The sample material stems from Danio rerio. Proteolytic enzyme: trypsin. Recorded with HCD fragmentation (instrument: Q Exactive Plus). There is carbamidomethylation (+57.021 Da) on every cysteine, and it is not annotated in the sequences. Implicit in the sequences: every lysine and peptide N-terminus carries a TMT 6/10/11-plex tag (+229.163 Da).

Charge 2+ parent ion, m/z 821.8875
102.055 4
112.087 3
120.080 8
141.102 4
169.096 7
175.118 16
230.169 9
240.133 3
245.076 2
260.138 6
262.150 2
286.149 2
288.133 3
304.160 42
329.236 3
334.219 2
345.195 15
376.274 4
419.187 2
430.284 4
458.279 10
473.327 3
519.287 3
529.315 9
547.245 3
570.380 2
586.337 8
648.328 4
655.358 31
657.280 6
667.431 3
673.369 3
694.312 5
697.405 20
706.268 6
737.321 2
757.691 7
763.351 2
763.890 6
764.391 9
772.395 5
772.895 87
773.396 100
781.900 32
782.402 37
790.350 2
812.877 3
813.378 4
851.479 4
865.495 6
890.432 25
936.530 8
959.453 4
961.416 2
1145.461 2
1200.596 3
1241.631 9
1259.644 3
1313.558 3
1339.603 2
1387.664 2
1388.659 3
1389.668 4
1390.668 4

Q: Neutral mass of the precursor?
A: Using (m/z − 1.00728) × 2, the mass is 1641.760 Da.

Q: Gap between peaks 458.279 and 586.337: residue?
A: The residue mass of glutamine (Q) is 128.059, which matches the gap of 128.058.

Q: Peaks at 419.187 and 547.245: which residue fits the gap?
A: Gap of 128.058 observed, consistent with residue mass 128.059 for glutamine (Q).

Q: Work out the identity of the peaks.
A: y1 +R at 175.118; y2 +E at 304.160; y3 +D at 419.187; y4 +Q at 547.245; y5 +F at 694.312; y7 +PV at 890.432; b1 +D at 345.195; b2 +L at 458.279; b3 +Q at 586.337; b9 at 1339.603; y2-H2O at 286.149; y8-H3PO4 at 959.453; y10-H3PO4 at 1200.596; b4-H3PO4 at 655.358; b6-H3PO4 at 851.479; b9-H3PO4 at 1241.631; a2 at 430.284; p-H3PO4²⁺ at 772.895; p-H2O²⁺ at 812.877; int. DE at 245.076; immonium E at 102.055; immonium R-NH3 at 112.087; immonium F at 120.080; intact tag at 230.169; p-H3PO4²⁺ M+1 at 773.396; p-H2O²⁺ M+1 at 813.378

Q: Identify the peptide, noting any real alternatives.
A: DLQS[Phospho]PVFQDER (prob. 99%)

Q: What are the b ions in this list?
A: b1, b2, b3 and b9.

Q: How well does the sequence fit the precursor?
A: The calculated m/z is 821.8874, so the error is +0.1 ppm.